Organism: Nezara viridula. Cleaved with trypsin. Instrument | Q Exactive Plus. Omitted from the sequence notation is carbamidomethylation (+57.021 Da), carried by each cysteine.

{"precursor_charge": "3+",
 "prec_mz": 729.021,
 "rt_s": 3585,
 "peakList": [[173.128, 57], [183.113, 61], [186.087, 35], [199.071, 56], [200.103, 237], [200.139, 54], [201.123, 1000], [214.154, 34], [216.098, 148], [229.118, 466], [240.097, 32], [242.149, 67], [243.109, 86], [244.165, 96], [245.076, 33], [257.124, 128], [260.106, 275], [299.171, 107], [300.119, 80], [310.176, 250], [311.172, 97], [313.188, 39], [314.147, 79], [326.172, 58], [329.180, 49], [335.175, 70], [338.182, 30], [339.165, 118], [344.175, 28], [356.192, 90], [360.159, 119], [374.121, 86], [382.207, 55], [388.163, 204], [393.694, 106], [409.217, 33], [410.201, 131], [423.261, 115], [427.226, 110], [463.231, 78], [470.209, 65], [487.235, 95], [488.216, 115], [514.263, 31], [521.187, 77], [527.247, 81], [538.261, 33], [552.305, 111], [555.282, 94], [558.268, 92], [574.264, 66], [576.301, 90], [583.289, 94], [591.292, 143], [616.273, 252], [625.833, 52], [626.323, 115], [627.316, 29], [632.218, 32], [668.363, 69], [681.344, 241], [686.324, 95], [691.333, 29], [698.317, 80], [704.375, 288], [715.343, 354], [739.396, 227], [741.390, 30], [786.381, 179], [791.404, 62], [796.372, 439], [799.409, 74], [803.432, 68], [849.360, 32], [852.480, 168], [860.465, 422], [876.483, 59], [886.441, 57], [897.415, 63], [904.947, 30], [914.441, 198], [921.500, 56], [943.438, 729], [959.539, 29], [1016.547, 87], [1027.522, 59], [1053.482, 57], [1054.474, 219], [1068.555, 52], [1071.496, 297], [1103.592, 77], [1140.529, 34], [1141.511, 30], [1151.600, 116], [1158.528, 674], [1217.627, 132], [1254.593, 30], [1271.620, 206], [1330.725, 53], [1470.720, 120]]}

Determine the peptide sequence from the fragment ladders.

The precursor, m/z 729.021 with charge state 3+, has neutral mass 2184.041 Da.

The y series goes from the C-terminus, and its starting value is water plus a proton (19.018):
y2 310.176: +291.158 = a gap, perhaps K + Y
y3 423.261: +113.085 = L/I
y4 552.305: +129.044 = E
y5 681.344: +129.039 = E
y6 796.372: +115.028 = D
y7 943.438: +147.066 = F
y8 1071.496: +128.058 = Q
y9 1158.528: +87.032 = S
y10 1271.620: +113.092 = L/I
y12 1470.720: +199.100 = a gap, perhaps A + Q
From the last y ion to the whole peptide (MH+): 714.33 = a gap (residues unknown)

Starting from a proton (1.007), the b series reads from the N-terminus:
b2 229.118: +228.111 = a gap, perhaps D + L/I, or E + V, or M + P
b3 360.159: +131.041 = M
b4 488.216: +128.057 = Q
b5 616.273: +128.057 = Q
b6 715.343: +99.070 = V
b7 786.381: +71.038 = A
b8 914.441: +128.060 = Q
b9 1027.522: +113.081 = L/I

Partial sequence: (228.111 Da)MQQVAQLSQFDEEL(291.158 Da). Each L may be isoleucine.

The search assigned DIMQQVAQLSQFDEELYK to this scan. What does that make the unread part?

228.111 = DI (calculated 228.111)
291.158 = YK (calculated 291.158)
Whole peptide: calculated 2184.041 Da, measured 2184.041.

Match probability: 99%
Assignments: AQ internal at 200.10, a2 at 201.12, QL-28 internal at 214.15, SQ internal at 216.10, b2 at 229.12, QL internal at 242.15, DE internal at 245.08, QQ internal at 257.12, MQ internal at 260.11, QVA internal at 299.17, y2 at 310.18, QLS-18 internal at 311.17, AQL internal at 313.19, QLS internal at 329.18, QQV internal at 356.19, b3 at 360.16, DEE internal at 374.12, MQQ internal at 388.16, y3 at 423.26, b4-18 at 470.21, MQQV internal at 487.24, b4 at 488.22, FDEE internal at 521.19, y8-18^2 at 527.25, y4 at 552.31, b5 at 616.27, y5 at 681.34, y11-18^2 at 691.33, b6-17 at 698.32, b6 at 715.34, b7 at 786.38, y6 at 796.37, a8 at 886.44, b8-17 at 897.42, b8 at 914.44, y7 at 943.44, b9 at 1027.52, y8-18 at 1053.48, y8-17 at 1054.47, y8 at 1071.50, y9-18 at 1140.53, y9-17 at 1141.51, y9 at 1158.53, y10-17 at 1254.59, y10 at 1271.62, y12 at 1470.72
Looks chimeric with: IPEVTQALSETVANQINSGVGVIQQGMK (4+, m/z 728.64): y3 at 335.18, y4 at 463.23, y5 at 591.29, b6 at 668.36, y6 at 704.38, b7 at 739.40, b8 at 852.48, y8 at 860.47, y9 at 959.54, b10 at 1068.56, y11 at 1103.59, y12 at 1217.63